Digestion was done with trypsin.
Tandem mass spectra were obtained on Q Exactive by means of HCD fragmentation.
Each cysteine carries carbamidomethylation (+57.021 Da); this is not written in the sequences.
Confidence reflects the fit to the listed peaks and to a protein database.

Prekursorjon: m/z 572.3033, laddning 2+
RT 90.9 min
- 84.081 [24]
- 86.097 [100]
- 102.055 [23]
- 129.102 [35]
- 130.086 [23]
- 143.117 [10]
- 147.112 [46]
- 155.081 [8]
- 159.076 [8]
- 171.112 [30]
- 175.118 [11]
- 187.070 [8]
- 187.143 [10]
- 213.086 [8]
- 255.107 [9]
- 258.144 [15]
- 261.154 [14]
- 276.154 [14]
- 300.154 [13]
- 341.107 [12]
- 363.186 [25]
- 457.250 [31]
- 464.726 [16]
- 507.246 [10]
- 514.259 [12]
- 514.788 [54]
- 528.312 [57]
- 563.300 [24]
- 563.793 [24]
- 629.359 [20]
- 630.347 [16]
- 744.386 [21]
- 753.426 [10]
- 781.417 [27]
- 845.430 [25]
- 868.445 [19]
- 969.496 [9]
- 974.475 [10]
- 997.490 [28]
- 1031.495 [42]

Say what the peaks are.
Imm-K-NH3: 84.081
Imm-L/I: 86.097
Imm-E: 102.055
y1-H2O: 129.102
y1-NH3: 130.086
y1: 147.112
internal GP: 155.081
internal EG-CO: 159.076
internal EG: 187.070
b2-NH3: 255.107
y2-H2O: 258.144
y2: 276.154
internal LEG: 300.154
y3: 363.186
b4: 514.259
y9²⁺: 514.788
prec-H2O²⁺: 563.300
prec-NH3²⁺: 563.793
y6: 630.347
a7: 753.426
b7: 781.417
b8: 868.445
a9: 969.496
b9: 997.490

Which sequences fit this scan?
1. DRLEGPLSEK 99%

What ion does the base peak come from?
The signal at m/z 86.097 is annotated Imm-L/I: the immonium ion of leucine or isoleucine.

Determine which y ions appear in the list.
y1, y2, y3, y6 and y9.